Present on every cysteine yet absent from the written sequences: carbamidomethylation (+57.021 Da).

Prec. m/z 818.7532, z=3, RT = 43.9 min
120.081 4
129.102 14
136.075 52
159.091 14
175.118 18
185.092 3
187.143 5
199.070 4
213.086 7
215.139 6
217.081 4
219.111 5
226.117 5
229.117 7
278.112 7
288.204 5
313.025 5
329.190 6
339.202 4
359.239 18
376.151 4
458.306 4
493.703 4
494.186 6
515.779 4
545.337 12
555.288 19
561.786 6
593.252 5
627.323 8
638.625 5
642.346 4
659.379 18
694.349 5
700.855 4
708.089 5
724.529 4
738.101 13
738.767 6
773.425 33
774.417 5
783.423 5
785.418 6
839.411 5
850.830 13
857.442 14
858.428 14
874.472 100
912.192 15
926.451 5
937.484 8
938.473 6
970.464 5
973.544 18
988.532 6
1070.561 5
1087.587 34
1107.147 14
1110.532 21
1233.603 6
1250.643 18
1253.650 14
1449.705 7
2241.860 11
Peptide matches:
- ITNSASSTLLSEYNVTNNSVALR (99%)
Modified residues: none
Molecular formula: C103H172N30O39
Calculated mass: 2453.2398 Da
Explained intensity: 58%
Species: Homo sapiens
Measured neutral mass: 2453.238 Da
Assigned peaks:
175.118: y1
288.204: y2
359.239: y3
458.306: y4
545.337: y5
659.379: y6
773.425: y7
874.472: y8
973.544: y9
1087.587: y10
1250.643: y11
215.139: b2
988.532: b10
642.346: y6-NH3
1070.561: y10-NH3
1233.603: y11-NH3
1449.705: y13-NH3
857.442: b9-H2O
858.428: b9-NH3
187.143: a2
199.070: internal SE-H2O
217.081: internal SE
278.112: internal YN
494.186: internal SEYN
136.075: immonium Y

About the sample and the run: Taxon: Homo sapiens. Peptide fragmentation: HCD.